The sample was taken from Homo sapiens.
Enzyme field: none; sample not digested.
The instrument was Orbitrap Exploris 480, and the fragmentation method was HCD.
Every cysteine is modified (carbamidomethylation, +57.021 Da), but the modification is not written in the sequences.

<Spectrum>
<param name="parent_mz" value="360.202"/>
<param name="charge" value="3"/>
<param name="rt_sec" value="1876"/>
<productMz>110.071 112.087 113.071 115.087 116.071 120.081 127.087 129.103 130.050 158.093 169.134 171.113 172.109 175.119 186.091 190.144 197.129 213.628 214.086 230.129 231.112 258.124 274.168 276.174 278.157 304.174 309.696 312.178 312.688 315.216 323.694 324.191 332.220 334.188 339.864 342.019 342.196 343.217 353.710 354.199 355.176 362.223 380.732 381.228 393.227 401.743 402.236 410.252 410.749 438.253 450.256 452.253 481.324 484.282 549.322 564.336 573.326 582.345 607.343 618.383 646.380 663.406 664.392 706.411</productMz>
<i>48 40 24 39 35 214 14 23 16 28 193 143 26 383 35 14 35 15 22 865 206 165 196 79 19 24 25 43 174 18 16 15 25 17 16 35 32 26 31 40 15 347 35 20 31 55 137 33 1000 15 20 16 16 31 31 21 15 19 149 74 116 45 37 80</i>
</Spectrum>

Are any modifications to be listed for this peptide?
Yes. On the peptide: cyclisation to pyroglutamate on the N-terminus.

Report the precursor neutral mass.
It is 1077.584 Da, since (m/z − 1.00728) × 3 gives that value.

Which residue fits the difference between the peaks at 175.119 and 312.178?
Observed difference: 137.059. Matching residue: histidine (H). Residue mass: 137.059.

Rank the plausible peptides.
1. [Gln->pyro-Glu]-QFPVGRVHR, high, 99%

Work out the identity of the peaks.
175.119 (y1+); 312.178 (y2+); 312.688 (y5++); 362.223 (y6++); 410.749 (y7++); 274.168 (y7+++); 484.282 (y8++); 158.093 (y1-NH3+); 607.343 (y5-NH3+); 304.174 (y5-NH3++); 706.411 (y6-NH3+); 353.710 (y6-NH3++); 402.236 (y7-NH3++); 231.112 (a2+); 354.199 (parent-H2O+++); 169.134 (int PV-CO); 197.129 (int PV); 410.252 (int PVGR); 450.256 (int GRVH); 646.380 (int PVGRVH); 110.071 (imm. H); 112.087 (imm. R-NH3); 120.081 (imm. F)